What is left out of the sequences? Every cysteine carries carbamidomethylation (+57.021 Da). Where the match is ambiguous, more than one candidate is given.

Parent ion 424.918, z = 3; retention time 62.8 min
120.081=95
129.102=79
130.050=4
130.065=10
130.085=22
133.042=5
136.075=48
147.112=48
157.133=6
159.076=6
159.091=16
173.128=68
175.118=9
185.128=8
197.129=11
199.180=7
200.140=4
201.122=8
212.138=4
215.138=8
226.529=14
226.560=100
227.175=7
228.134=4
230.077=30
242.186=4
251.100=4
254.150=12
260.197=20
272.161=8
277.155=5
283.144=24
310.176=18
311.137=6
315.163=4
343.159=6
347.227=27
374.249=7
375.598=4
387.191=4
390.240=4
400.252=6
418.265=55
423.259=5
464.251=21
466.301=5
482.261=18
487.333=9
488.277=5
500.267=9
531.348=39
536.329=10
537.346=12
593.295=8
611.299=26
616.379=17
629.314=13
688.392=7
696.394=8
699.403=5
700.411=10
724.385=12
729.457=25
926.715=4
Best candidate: ELKEEILASLK
Match confidence: 99%
PTMs: none | Molecular formula: C57H101N13O19 | Calculated monoisotopic mass: 1271.7337 Da | Explained intensity: 38% | Backbone bonds with an ion: 7 of 10 | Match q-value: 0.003 | Taxon: Fervidobacterium pennivorans
Annotated peaks:
- 129.102: y1-H2O
- 130.085: y1-NH3
- 147.112: y1
- 201.122: y4-NH3++
- 215.138: a2
- 242.186: y2-H2O
- 254.150: int. LAS-H2O
- 260.197: y2
- 272.161: int. LAS
- 315.163: b5++
- 347.227: y3
- 400.252: y4-H2O
- 418.265: y4
- 482.261: b4-H2O
- 500.267: b4
- 531.348: y5
- 611.299: b5-H2O
- 629.314: b5
- 724.385: b6-H2O

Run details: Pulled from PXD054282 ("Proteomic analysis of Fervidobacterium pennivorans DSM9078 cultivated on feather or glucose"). The sample analysed here came from Fervidobacterium pennivorans DSM 9078. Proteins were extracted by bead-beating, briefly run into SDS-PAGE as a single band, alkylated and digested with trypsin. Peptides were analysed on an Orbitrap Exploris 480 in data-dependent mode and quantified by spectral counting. Sample details: strain: DSM 9078; genome: CP003260. The digest was prepared with trypsin. The mass spectrometer was Orbitrap Exploris 480.